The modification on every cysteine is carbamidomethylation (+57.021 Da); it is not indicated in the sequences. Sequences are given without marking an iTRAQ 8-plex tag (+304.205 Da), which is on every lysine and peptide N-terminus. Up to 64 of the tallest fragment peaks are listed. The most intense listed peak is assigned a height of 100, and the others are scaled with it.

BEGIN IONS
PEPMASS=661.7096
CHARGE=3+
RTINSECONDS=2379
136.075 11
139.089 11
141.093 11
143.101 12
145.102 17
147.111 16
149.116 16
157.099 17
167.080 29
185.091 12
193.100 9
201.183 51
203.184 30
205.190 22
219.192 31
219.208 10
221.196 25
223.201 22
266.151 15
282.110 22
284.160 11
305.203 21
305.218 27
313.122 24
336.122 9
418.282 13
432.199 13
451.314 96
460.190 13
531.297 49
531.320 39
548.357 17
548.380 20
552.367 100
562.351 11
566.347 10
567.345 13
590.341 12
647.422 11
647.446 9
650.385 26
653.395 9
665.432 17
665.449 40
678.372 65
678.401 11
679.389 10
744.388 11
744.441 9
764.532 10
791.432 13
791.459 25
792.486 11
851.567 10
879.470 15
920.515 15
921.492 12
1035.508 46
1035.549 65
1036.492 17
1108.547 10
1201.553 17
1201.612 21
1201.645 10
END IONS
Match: PEFLEDPSVLTK (0.99)
PTMs: only the fixed ones | Intensity explained: 38% | Cleavages seen: 10 of 11 | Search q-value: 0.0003 | Protein match: Thymopoietin (TMPO, A0ABI7Z603) | Protein's organism: Felis catus | Order taken from the database: E2-F3
Explained peaks:
266.15: internal PSV-H2O
284.16: internal PSV
451.31: y1
552.37: y2
647.45: y3-H2O
650.39: a3
653.40: y9++
665.45: y3
678.37: b3
764.53: y4
791.43: y11++
791.46: b4
851.57: y5
920.52: b5
1035.55: b6
1201.61: b8-H2O

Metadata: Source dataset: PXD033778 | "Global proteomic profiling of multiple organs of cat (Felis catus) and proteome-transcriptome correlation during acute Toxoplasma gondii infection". The sample under study is from Felis catus. Conditions of this sample: time: 7 days post-infection. Proteins were cut into peptides with trypsin. Acquisition was done on TripleTOF 5600.